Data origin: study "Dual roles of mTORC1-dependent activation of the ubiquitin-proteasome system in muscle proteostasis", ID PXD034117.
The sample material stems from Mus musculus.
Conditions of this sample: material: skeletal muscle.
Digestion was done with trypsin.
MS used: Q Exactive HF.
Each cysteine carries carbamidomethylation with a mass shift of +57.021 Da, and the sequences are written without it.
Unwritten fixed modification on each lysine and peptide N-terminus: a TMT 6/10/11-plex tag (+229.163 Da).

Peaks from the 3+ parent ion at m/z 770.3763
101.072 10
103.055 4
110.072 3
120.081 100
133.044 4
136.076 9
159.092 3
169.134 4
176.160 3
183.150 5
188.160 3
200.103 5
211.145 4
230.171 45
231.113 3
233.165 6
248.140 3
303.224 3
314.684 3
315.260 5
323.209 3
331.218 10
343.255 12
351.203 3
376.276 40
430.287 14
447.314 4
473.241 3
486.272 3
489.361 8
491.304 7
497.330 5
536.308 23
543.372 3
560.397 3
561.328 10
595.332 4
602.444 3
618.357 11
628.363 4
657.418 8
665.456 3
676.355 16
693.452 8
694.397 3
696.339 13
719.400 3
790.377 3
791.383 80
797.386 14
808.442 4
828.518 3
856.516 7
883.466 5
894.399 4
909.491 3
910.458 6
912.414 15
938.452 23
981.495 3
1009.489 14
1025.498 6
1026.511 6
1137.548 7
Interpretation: TVMDDFAQFLDTCCK
Confidence: 99%
Mods: only the fixed ones
Chemical formula: C94[13C]8H159N21[15N]2O31S3
Share of listed intensity explained: 72%
Protein match: Albumin (Alb, P07724)
Observed mass: 2308.107 Da
Order not fixed by the main ion series: none
Annotation:
- Imm-Q, 101.07
- Imm-F, 120.08
- Imm-C(cam), 133.04
- int. AQ, 200.10
- intact tag, 230.17
- a1, 303.22
- b1, 331.22
- y1, 376.28
- b2, 430.29
- y2, 536.31
- b3, 561.33
- b4, 676.36
- y3, 696.34
- b5, 791.38
- y4, 797.39
- y5-H2O, 894.40
- a6, 910.46
- y5, 912.41
- b6, 938.45
- a7, 981.50
- b7, 1009.49
- y6, 1025.50
- y6 iso1, 1026.51
- b8, 1137.55